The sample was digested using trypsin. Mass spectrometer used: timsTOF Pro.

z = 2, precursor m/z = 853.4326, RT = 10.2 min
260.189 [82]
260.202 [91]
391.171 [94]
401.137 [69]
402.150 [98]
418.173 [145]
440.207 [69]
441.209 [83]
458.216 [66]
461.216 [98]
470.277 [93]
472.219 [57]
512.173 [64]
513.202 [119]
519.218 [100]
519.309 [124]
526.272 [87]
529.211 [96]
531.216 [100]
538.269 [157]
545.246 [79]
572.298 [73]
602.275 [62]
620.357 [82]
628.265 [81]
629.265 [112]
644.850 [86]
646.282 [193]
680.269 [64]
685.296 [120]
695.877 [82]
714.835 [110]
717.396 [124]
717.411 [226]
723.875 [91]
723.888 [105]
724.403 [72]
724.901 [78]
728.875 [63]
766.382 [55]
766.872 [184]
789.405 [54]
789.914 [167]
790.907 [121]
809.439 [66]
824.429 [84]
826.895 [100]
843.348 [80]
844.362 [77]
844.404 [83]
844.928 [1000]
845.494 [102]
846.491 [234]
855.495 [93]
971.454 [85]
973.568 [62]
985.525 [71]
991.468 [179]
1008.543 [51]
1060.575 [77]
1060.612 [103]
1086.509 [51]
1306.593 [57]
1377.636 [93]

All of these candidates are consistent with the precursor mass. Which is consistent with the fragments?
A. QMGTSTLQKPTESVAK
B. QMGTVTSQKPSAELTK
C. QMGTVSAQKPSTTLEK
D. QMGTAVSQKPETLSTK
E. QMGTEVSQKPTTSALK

Option E. Matching the b and y ions to the spectrum gives 4 for A, 4 for B, 4 for C, 4 for D and 13 for E.

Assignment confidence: 99%
Ion assignments: 260.202 = y2, 418.173 = b4, 519.309 = y5, 529.211 = b5-H2O, 620.357 = y6, 628.265 = b6-H2O, 629.265 = b6-NH3, 644.850 = y12(2+), 646.282 = b6, 714.835 = b14-H2O(2+), 717.411 = y7, 723.888 = y14(2+), 789.405 = y15(2+), 843.348 = b8-H2O, 844.362 = b8-NH3, 844.928 = precursor-NH3(2+), 845.494 = y8, 971.454 = b9-H2O, 973.568 = y9, 1060.612 = y10, 1086.509 = b10